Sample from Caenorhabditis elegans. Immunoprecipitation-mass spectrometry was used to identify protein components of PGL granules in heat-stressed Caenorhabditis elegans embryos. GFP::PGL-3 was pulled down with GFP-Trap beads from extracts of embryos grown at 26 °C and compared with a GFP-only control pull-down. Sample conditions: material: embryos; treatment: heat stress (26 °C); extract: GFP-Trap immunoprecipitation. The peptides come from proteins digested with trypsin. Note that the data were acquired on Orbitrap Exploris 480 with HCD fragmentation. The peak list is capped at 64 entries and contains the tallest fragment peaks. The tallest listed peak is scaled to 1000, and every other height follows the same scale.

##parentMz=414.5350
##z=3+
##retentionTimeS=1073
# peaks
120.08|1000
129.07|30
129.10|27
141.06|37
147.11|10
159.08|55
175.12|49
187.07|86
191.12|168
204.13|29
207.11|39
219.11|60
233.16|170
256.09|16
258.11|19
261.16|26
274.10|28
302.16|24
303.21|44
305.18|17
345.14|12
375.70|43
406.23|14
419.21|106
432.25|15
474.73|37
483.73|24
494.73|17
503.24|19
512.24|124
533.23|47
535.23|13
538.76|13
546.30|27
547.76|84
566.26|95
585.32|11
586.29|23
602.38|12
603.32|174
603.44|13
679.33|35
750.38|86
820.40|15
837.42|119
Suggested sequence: FAGESFGNEKR, probability 99%
Calculated mass: 1240.5836 Da | Precursor mass error: -0.4 ppm | Explained intensity: 80% | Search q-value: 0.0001 | Protein's organism: Caenorhabditis elegans | Stretches of unproven order: none
Ion assignments: 175.12 [y1], 303.21 [y2], 432.25 [y3], 546.30 [y4], 603.32 [y5], 302.16 [y5++], 750.38 [y6], 375.70 [y6++], 837.42 [y7], 419.21 [y7++], 483.73 [y8++], 512.24 [y9++], 547.76 [y10++], 219.11 [b2], 586.29 [y5-NH3], 820.40 [y7-NH3], 474.73 [y8-H2O++], 503.24 [y9-H2O++], 538.76 [y10-H2O++], 191.12 [a2], 129.07 [internal-AG], 159.08 [internal-GE-CO], 187.07 [internal-GE], 256.09 [internal-GES-H2O], 258.11 [internal-AGE], 274.10 [internal-GES], 345.14 [internal-AGES], 120.08 [imm(F)]